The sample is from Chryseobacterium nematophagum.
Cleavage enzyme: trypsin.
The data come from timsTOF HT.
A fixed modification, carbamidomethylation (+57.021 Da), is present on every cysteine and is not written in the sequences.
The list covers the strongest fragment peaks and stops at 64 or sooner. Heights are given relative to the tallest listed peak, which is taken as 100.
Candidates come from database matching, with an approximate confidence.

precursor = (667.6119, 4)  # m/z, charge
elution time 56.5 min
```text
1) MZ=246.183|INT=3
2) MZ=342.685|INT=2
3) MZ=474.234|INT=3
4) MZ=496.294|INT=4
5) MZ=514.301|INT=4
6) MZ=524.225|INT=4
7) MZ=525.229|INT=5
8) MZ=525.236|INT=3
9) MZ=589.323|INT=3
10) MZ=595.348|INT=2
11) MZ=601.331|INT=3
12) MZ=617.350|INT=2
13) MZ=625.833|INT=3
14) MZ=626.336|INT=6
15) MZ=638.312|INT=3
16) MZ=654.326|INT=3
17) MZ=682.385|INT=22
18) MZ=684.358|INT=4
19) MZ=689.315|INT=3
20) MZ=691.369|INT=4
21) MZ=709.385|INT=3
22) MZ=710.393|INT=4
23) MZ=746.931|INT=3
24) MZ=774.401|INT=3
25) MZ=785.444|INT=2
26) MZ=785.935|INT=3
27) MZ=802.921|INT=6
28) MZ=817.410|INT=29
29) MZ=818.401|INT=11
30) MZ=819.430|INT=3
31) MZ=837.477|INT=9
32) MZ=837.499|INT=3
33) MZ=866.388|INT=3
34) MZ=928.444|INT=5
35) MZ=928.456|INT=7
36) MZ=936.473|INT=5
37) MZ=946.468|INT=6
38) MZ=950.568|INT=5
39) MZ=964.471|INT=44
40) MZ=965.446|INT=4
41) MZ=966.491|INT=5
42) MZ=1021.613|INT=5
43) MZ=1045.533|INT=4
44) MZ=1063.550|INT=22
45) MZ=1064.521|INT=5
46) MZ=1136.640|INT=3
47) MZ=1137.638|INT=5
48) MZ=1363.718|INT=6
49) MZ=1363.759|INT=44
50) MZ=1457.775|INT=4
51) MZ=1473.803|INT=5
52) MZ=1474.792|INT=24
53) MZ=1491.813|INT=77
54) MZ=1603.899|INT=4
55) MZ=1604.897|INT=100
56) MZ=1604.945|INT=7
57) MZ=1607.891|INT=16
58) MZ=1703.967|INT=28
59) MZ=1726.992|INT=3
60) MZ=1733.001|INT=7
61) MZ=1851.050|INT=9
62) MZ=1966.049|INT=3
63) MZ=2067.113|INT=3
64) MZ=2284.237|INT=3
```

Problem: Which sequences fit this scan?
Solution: KAVNTSTDFVIQLDNAIKNSYVVK (confidence 0.99)

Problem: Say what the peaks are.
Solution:
246.183,y2
342.685,b7-H2O 2+
474.234,b9-NH3 2+
496.294,b5-H2O
514.301,b5
595.348,y5
601.331,b6
625.833,y11 2+
682.385,y12 2+
684.358,b7-H2O
691.369,y6-H2O
709.385,y6
817.410,b8
837.477,y7
936.473,a9
946.468,b9-H2O
950.568,y8
964.471,b9
1021.613,y9
1045.533,b10-H2O
1063.550,b10
1363.759,y12
1473.803,y13-H2O
1474.792,y13-NH3
1491.813,y13
1604.897,y14
1703.967,y15
1851.050,y16
1966.049,y17
2067.113,y18

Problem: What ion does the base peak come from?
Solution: m/z 1604.897, ion y14, the last 14 residues (IQLDNAIKNSYVVK), charge 1+.